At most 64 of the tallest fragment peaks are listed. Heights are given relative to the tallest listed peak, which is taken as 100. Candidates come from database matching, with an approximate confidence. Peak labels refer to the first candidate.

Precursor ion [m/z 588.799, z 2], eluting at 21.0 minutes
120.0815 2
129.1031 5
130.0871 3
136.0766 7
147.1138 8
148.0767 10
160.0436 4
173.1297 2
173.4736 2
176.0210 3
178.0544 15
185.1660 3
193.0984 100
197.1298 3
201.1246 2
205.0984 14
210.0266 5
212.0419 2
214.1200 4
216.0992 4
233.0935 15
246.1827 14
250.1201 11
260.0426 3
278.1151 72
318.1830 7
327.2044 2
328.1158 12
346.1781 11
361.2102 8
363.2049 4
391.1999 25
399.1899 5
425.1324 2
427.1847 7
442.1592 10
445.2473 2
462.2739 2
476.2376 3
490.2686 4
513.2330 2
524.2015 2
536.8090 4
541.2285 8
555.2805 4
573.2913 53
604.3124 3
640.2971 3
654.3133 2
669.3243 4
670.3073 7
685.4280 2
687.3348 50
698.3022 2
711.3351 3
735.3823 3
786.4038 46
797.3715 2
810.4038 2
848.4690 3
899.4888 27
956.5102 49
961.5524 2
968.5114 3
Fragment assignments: {"147.1138": "y1 +K", "246.1827": "y2 +V", "361.2102": "y3 +D", "476.2376": "y4 +D", "573.2913": "y5 +P", "687.3348": "y6 +N", "786.4038": "y7 +V", "899.4888": "y8 +L", "956.5102": "y9 +G", "278.1151": "b2 +(cam)-YG", "391.1999": "b3 +L", "490.2686": "b4 +V", "604.3124": "b5 +N", "129.1031": "y1-H2O", "130.0871": "y1-NH3", "555.2805": "y5-H2O", "669.3243": "y6-H2O", "670.3073": "y6-NH3", "193.0984": "a1", "250.1201": "a2", "363.2049": "a3", "462.2739": "a4", "214.1200": "int(VN)", "327.2044": "int(LVN)", "328.1158": "int(PDD)", "427.1847": "int(PDDV)", "442.1592": "int(NPDD)", "136.0766": "immonium Y"}
Proposed peptides:
1. (cam)-YGLVNPDDVK, 85%
2. another sequence or form, 15%
PTMs: carbamidomethylation on the N-terminus
Elemental formula: C52H81N13O18
Share of listed intensity explained: 78%
Backbone bonds with an ion: 9 of 9
Observed mass: 1175.583 Da
Order not fixed by the main ion series: none

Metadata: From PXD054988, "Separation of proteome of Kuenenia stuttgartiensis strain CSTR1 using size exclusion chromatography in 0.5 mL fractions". Sample species: Candidatus Kuenenia stuttgartensis. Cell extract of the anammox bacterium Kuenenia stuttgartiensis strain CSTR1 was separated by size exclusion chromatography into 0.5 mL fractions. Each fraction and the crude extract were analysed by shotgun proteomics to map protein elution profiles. Digested with trypsin. MS2 spectra: HCD, acquired on Orbitrap Fusion.